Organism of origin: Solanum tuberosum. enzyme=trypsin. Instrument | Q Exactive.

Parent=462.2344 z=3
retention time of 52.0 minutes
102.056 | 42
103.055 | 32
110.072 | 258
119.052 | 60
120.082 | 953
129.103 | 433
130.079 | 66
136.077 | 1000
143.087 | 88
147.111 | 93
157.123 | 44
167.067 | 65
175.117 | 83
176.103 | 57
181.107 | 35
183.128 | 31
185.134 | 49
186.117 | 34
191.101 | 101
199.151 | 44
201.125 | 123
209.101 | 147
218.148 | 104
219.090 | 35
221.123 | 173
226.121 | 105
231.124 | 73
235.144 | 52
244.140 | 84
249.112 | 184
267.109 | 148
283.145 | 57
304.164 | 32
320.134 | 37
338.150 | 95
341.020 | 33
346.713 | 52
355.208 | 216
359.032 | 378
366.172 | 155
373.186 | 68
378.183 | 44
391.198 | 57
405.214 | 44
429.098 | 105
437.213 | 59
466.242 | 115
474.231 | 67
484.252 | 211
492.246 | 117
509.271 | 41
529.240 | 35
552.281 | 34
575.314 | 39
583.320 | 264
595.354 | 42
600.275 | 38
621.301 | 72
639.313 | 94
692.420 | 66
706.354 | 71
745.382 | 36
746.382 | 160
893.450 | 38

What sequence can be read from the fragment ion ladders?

With m/z 462.2344 and charge 3+, the precursor has a neutral mass of 1383.681 Da.

y series from the C-terminal end, starting value H2O + H+ (19.018):
y1 147.111: +128.093 = K
y2 218.148: +71.037 = A
y3 355.208: +137.060 = H
y4 484.252: +129.044 = E
y5 583.320: +99.068 = V
y6 746.382: +163.062 = Y
y7 893.450: +147.068 = F
Taking the last y ion from MH+ leaves 491.24 = an unread stretch

b ladder, starting at 1.007 for a proton, read from the N-terminus:
b? 391.198: +390.191 = an unread stretch
b? 492.246: +101.048 = T
b? 639.313: +147.067 = F

From these steps alone: [gap 390.191]TFYVEHAK.

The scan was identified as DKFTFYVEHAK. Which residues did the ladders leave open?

Gap 390.191 -> DKF (390.190)
Total: 1383.682 Da calculated, 1383.681 Da from the precursor.

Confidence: high, 99%
Peak annotations:
- 102.056: E immonium
- 110.072: H immonium
- 120.082: F immonium
- 129.103: y1-18
- 136.077: Y immonium
- 147.111: y1
- 181.107: int HA-28
- 201.125: y2-17
- 209.101: int HA
- 218.148: y2
- 226.121: b2-18
- 267.109: int EH
- 355.208: y3
- 373.186: b3-18
- 391.198: b3
- 437.213: int VEHA
- 466.242: y4-18
- 474.231: b4-18
- 484.252: y4
- 492.246: b4
- 529.240: int YVEH
- 583.320: y5
- 621.301: b5-18
- 639.313: b5
- 746.382: y6
- 893.450: y7